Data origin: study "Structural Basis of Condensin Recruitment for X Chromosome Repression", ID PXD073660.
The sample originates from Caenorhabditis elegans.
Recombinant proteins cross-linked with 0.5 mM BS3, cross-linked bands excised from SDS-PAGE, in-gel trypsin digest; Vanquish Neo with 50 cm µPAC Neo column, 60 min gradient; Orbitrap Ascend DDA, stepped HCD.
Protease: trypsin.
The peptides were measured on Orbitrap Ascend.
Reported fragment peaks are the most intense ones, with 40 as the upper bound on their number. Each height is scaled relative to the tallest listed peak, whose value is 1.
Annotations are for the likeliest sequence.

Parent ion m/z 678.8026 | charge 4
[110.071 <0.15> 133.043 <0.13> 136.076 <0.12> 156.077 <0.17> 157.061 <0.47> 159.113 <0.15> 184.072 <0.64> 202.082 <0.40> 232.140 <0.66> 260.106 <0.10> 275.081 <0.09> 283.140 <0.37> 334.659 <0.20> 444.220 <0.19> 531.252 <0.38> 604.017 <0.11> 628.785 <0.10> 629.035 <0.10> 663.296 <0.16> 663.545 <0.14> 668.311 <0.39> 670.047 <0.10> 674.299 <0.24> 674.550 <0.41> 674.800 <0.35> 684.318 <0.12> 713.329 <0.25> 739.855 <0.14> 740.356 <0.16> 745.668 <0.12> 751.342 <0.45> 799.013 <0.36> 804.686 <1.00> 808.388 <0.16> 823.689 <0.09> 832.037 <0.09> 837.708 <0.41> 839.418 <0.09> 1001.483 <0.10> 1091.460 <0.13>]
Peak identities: 804.686: y21+++ | 232.140: y2 | 184.072: b2-H2O | 751.342: y20+++ | 837.708: y22+++ | 674.550: prec-NH3++++ | 202.082: b2 | 668.311: y6 | 531.252: y5 | 283.140: b3-H2O | 674.800: prec-NH3++++ isotope | 713.329: y19+++ | 674.299: prec-H2O++++ | 334.659: y6++ | 444.220: y4 | 808.388: y14++ | 740.356: y13++ isotope | 110.071: Imm-H | 739.855: y13++ | 133.043: Imm-C(cam) | 136.076: Imm-Y | 684.318: y18+++ | 1001.483: y9 | 260.106: internal-VC(+57.02) | 275.081: internal-C(+57.02)N
Sequence: (+57.02)-GSVC(+57.02)NSSNSFHSLNYYGIHSPDGR (confidence 0.75) / anything else (confidence 0.25)